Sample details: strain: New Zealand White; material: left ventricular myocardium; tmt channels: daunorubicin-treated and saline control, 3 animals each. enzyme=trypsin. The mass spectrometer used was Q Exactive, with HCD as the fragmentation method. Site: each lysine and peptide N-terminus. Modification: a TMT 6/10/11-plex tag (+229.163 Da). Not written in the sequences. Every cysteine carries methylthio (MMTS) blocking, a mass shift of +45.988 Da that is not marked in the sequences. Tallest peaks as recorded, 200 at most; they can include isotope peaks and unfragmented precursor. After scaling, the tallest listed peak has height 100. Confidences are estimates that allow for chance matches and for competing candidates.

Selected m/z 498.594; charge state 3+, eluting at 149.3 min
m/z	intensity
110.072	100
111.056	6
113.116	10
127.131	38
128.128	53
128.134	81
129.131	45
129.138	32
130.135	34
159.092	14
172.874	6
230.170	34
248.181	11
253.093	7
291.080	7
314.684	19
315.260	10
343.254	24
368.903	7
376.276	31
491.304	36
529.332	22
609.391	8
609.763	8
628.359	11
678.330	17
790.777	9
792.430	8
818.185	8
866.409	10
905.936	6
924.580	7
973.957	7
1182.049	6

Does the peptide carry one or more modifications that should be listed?
The answer is no.

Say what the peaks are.
immonium H 110.072 | tag reporter 127.131 | tag reporter 128.128 | tag reporter 128.134 | tag reporter 129.131 | tag reporter 129.138 | tag reporter 130.135 | immonium W 159.092 | whole tag 230.170 | HD internal 253.093 | y3++ 314.684 | a1 315.260 | b1 343.254 | y1 376.276 | y2 491.304 | b2 529.332 | y3 628.359 | b3 678.330 | b5 866.409

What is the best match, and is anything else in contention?
LWCTSHDK (99%)

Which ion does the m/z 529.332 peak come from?
m/z 529.332 is labelled b2, which refers to the first 2 residues (LW), charge 1+.

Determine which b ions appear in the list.
b1, b2, b3 and b5.

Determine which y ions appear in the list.
y1, y2 and y3.

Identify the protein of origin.
Aldo-keto reductase family 1 member B1 (AKR1B1, P15122), residues 79 to 86.